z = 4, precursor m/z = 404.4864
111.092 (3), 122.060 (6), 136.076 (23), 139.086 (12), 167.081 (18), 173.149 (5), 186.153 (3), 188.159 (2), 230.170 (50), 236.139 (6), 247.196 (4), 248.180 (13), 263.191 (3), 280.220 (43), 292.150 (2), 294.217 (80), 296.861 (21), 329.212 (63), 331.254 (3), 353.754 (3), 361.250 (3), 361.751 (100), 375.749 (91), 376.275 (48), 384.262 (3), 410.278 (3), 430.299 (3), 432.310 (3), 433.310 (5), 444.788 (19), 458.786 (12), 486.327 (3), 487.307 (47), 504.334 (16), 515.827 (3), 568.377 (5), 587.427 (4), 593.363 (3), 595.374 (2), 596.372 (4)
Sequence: (+229.16)-K(+229.16)YPS(+79.97)PQK(+229.16), 95%
Modified residues: a TMT 6/10/11-plex tag on the N-terminus, a TMT 6/10/11-plex tag on K1, phosphorylation on S4 and a TMT 6/10/11-plex tag on K7 | Molecular formula: C63[13C]12H123N13[15N]3O20P | Error: +0.9 ppm | Bond coverage: 4 of 6 | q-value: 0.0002 | Organism: Homo sapiens | Precursor neutral mass: 1613.916 Da | Order not fixed by the main ion series: P3-P5
What each peak is: 136.076 is imm Y, 230.170 is tag ion, 294.217 is b1++, 375.749 is b2++, 376.275 is y1, 458.786 is b4-H3PO4++, 487.307 is y2-NH3, 504.334 is y2, 587.427 is b1

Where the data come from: Species: Homo sapiens. Proteins were proteolysed with trypsin. The experiment used Q Exactive as its mass spectrometer.